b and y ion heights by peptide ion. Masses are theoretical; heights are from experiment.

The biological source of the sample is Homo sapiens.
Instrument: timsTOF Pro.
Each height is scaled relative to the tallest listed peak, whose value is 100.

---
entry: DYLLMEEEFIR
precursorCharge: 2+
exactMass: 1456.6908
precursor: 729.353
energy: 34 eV
mz: [279.098, 288.203, 392.182, 435.271, 505.266, 564.314, 636.306, 693.357, 822.399, 894.391, 953.440, 1066.524, 1179.608]
intensity: [32, 22, 67, 20, 44, 43, 27, 14, 40, 19, 100, 13, 26]
assignment: ["b2", "y2", "b3", "y3", "b4", "y4", "b5", "y5", "y6", "b7", "y7", "y8", "y9"]

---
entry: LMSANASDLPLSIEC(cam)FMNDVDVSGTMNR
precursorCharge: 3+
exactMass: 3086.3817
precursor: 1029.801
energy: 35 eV
mz: [332.164, 420.202, 521.250, 578.271, 588.281, 604.272, 665.304, 669.792, 675.313, 764.372, 790.340, 879.399, 903.424, 978.467, 987.921, 1092.990, 1113.561, 1149.532, 1250.561]
intensity: [80, 67, 51, 54, 75, 46, 61, 81, 44, 43, 100, 54, 56, 17, 37, 78, 50, 93, 82]
assignment: ["b3", "y3", "y4", "y5", "b6", "y11 2+", "y6", "y12 2+", "b7", "y7", "b8", "y8", "b9", "y9", "y17 2+", "y19 2+", "b11", "y20 2+", "y22 2+"]

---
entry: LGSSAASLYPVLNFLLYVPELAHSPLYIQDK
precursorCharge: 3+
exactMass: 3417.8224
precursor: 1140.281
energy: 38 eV
mz: [416.214, 487.251, 687.367, 707.372, 755.899, 805.433, 850.430, 886.965, 963.515, 1187.146, 1285.207, 1366.739, 1646.915]
intensity: [66, 71, 26, 91, 100, 50, 38, 51, 42, 83, 92, 48, 25]
assignment: ["b5", "b6", "b8", "y12 2+", "y13 2+", "y14 2+", "b9", "y15 2+", "y8", "y20 2+", "y22 2+", "y23 2+", "b16"]